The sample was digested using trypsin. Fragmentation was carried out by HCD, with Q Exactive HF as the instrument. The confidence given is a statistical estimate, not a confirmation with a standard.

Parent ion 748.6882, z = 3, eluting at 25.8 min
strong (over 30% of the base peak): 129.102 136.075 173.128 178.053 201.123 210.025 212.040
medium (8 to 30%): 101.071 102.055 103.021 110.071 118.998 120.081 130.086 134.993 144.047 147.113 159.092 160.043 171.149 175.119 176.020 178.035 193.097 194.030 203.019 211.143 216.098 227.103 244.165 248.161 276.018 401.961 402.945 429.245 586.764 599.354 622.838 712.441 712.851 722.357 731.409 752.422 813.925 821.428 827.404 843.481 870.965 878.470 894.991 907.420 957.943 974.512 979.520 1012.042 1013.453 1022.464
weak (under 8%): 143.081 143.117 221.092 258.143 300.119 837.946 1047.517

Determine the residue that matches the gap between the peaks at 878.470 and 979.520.
Gap: 101.050 | Match: threonine (T) | Residue mass: 101.048

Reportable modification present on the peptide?
Modified: yes (carbamidomethylation on C5).

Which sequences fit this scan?
SLETC(+57.02)MYDHKTFSEILNR 99%

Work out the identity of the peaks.
m/z 175.119: y1
m/z 731.409: y6
m/z 878.470: y7
m/z 979.520: y8
m/z 622.838: y10 2+
m/z 827.404: y13 2+
m/z 907.420: y14 2+
m/z 957.943: y15 2+
m/z 1022.464: y16 2+
m/z 201.123: b2
m/z 1013.453: y16-H2O 2+
m/z 173.128: a2
m/z 102.055: Imm-E
m/z 110.071: Imm-H
m/z 120.081: Imm-F
m/z 136.075: Imm-Y

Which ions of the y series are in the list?
y1, y6, y7, y8, y10, y13, y14, y15 and y16.

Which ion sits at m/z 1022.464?
mz=1022.464; ion=y16 2+; description=the last 16 residues (ETCMYDHKTFSEILNR), charge 2+